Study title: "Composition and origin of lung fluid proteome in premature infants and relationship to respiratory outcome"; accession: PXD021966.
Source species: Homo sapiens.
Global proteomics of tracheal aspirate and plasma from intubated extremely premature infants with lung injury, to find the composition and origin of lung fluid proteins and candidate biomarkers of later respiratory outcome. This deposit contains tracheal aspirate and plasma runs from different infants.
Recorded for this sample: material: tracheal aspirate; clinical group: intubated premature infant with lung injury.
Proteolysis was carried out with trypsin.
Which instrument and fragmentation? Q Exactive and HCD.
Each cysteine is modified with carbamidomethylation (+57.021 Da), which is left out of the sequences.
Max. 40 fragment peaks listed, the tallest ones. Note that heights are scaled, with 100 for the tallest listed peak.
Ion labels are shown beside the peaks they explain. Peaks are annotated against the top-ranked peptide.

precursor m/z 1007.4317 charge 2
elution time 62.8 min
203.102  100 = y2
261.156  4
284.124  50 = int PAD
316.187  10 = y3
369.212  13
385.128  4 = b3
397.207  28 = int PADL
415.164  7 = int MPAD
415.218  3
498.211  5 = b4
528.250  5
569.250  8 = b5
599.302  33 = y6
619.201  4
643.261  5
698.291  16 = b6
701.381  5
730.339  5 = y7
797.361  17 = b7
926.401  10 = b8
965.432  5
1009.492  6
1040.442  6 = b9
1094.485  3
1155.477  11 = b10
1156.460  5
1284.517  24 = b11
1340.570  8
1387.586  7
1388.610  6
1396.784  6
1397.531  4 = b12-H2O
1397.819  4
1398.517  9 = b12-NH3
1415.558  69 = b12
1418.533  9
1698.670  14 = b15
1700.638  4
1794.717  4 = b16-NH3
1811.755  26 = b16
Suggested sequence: SHCIAEVENDEMPADLPS
Reliability: confident, 99%
PTMs: only the fixed ones
Chemical formula: C82H128N22O33S2
Monoisotopic mass: 2012.8456 Da
Mass error: +1.6 ppm
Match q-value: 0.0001
From protein: Albumin (ALB, P02768)
Location: 311-328
Protein's organism: Homo sapiens
Residues the ladder does not order: S1-C3, P13-D15, P17-S18